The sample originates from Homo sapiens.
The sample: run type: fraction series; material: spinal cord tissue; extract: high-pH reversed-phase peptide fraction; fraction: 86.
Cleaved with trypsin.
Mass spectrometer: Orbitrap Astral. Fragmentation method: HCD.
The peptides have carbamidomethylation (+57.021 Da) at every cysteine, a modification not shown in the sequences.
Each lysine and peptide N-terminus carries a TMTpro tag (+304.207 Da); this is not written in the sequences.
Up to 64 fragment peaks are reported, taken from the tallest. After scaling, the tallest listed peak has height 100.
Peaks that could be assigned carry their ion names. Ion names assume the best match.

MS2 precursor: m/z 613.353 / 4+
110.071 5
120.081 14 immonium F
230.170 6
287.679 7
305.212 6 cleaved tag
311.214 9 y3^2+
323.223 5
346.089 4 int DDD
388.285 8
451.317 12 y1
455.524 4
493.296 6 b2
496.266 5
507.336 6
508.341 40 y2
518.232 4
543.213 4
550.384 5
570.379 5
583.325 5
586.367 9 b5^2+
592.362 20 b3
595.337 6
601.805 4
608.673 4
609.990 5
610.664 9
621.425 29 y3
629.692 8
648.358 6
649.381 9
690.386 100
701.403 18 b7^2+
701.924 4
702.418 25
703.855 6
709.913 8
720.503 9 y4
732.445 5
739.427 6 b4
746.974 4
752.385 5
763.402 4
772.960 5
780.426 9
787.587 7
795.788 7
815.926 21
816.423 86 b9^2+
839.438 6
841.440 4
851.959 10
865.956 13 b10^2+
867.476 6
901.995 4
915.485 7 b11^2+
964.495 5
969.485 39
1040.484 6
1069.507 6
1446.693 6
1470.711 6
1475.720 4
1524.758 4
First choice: STVFKDDDDVVIGK
How sure: very strong, 99%
Close rivals: nothing close
Modifications: only the fixed ones; Molecular formula: C91[13C]21H183N19[15N]6O34; Calculated mass: 2449.3886 Da; Matched intensity: 40%; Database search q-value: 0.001; Protein match: Actin-related protein 2/3 complex subunit 2 (ARPC2, O15144); Observed mass: 2449.383 Da; Termini: one end was not made by the enzyme